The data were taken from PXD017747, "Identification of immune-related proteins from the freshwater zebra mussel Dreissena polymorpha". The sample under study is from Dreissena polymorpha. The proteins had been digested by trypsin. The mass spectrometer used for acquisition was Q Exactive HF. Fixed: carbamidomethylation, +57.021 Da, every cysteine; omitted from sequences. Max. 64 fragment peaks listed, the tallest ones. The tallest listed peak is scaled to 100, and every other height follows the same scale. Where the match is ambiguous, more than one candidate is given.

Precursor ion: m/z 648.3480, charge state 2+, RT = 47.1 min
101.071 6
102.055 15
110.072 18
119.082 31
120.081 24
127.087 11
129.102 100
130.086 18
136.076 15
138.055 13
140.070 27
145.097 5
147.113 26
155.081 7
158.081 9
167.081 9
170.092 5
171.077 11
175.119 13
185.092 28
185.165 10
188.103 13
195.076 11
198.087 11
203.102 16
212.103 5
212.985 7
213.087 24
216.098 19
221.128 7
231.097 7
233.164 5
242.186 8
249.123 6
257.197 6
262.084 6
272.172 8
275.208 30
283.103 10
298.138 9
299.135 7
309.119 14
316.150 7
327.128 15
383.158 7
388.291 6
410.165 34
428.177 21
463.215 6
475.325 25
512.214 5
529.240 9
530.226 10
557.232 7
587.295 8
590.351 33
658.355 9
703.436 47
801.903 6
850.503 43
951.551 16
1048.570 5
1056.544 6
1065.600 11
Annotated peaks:
147.113	y1
275.208	y2
388.291	y3
475.325	y4
590.351	y5
703.436	y6
850.503	y7
951.551	y8
1065.600	y9
231.097	b2
129.102	y1-H2O
130.086	y1-NH3
257.197	y2-H2O
1048.570	y9-NH3
213.087	b2-H2O
327.128	b3-H2O
428.177	b4-H2O
102.055	a1
203.102	a2
298.138	internal-IDS-H2O
316.150	internal-IDS
463.215	internal-FIDS
120.081	imm. F
Top candidate: ETNTFIDSLKK
ID confidence: very high
Modified residues: none
Chemical formula: C57H94N14O20
Monoisotopic mass: 1294.6769 Da
Precursor error: +3.5 ppm
Intensity explained: 53%
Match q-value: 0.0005
Order not fixed by the main ion series: E1-T2